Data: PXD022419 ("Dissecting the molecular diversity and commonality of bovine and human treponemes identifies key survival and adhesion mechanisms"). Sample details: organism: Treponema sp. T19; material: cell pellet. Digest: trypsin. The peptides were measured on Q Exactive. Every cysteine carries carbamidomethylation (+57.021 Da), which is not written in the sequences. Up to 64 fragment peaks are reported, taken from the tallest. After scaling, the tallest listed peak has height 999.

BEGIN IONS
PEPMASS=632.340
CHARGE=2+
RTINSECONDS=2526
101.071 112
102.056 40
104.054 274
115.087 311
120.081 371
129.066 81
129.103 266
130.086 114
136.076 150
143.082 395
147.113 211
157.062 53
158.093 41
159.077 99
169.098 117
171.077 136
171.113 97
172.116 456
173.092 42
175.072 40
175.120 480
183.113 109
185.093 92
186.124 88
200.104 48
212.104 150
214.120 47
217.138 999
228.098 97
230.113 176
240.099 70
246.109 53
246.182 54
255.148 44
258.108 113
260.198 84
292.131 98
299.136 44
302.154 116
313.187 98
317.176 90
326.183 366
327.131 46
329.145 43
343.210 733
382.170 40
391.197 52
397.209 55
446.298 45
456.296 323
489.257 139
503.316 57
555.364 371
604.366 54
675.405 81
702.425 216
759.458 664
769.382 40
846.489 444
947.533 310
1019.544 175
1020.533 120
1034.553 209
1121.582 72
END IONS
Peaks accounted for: 115.087 a2 | 120.081 Imm-F | 143.082 b2 | 157.062 int SS-H2O | 158.093 y1-NH3 | 159.077 int AS | 169.098 int PA | 175.072 int SS | 175.120 y1 | 212.104 b3-H2O | 228.098 int ASS-H2O | 230.113 b3 | 246.109 int ASS | 292.131 int SGF | 299.136 b4-H2O | 326.183 y3-NH3 | 343.210 y3 | 391.197 int SGFV | 456.296 y4 | 555.364 y5 | 702.425 y6 | 759.458 y7 | 846.489 y8 | 947.533 y9 | 1034.553 y10 | 1121.582 y11
Best match: AASSTSGFVIPAR (near certain)
Modified residues: none; Chemical formula: C55H90N16O18; Intensity explained: 56%; Bonds covered: 10 of 12; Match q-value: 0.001; Observed mass: 1262.665 Da